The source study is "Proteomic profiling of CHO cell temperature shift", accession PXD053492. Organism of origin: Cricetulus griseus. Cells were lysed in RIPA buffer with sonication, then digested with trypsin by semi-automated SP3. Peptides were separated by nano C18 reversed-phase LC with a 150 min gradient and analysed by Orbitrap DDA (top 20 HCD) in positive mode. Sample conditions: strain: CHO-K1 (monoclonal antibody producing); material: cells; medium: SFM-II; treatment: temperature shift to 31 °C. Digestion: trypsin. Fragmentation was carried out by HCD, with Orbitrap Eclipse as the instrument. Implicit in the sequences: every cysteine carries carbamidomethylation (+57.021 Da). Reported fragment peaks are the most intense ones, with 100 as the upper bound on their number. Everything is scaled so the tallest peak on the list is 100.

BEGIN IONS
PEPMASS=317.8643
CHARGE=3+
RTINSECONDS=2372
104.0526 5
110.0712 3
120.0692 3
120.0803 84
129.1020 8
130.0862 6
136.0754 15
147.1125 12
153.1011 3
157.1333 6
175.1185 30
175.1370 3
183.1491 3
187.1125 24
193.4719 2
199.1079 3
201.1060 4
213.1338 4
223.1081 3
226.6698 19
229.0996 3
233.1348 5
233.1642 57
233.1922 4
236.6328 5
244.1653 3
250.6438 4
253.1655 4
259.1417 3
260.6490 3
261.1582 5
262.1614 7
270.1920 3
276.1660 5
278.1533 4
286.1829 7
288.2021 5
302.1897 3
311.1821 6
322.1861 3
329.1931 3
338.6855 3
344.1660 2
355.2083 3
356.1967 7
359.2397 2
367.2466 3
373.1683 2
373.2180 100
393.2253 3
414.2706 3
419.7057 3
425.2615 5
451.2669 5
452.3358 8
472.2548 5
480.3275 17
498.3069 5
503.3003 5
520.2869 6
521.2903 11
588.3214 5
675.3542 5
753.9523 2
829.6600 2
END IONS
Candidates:
#1 IRPLPPMK | 99%
PTMs: none; Elemental formula: C44H78N12O9S; Precursor mass error: -2.6 ppm; Share of listed intensity explained: 18%; Bonds covered: 5 of 7; Observed mass: 950.571 Da; Order taken from the database: I1-R2
Matched peaks: [(175.1185, "b3-H2O(2+)"), (480.3275, "b4"), (147.1125, "y1"), (452.3358, "a4"), (129.1020, "y1-H2O"), (130.0862, "y1-NH3"), (472.2548, "y4"), (104.0526, "M immonium"), (236.6328, "y4(2+)"), (253.1655, "b2-NH3"), (278.1533, "y2"), (270.1920, "b2"), (367.2466, "b3")]